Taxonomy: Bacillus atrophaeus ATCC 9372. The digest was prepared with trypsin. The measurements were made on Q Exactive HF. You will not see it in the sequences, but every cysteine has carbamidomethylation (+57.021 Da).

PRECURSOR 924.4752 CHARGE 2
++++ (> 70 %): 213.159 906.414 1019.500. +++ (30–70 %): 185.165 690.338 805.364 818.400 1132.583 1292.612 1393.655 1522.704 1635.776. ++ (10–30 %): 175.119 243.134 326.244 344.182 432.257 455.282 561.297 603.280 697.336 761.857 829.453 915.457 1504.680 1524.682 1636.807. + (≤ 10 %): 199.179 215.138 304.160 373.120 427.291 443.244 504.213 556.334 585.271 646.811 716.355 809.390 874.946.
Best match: VIIETCLLTDEEKER
Match confidence: very high
Lower-ranked matches: none
Calculated monoisotopic mass: 1846.9346 Da | Backbone bonds with an ion: 14 of 14 | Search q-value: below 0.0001 | Taxon: Bacillus atrophaeus | Neutral mass: 1846.936 Da | Residues the ladder does not order: none
Fragment matches:
906.414 → y(7)
213.159 → b(2)
1019.500 → y(8)
185.165 → a(2)
1393.655 → y(11)
1292.612 → y(10)
1522.704 → y(12)
1132.583 → y(9)
818.400 → y(13)²⁺
805.364 → y(6)
690.338 → y(5)
1635.776 → y(13)
697.336 → y(11)²⁺
243.134 → int IE
326.244 → b(3)
561.297 → y(4)
1504.680 → y(12)-H2O
761.857 → y(12)²⁺
175.119 → y(1)
432.257 → y(3)
344.182 → int IET
455.282 → b(4)
915.457 → prec-H2O²⁺
829.453 → b(7)
809.390 → y(13)-H2O²⁺
646.811 → y(10)²⁺
716.355 → b(6)
304.160 → y(2)
556.334 → b(5)
427.291 → a(4)
874.946 → y(14)²⁺
215.138 → int LT
504.213 → int IETC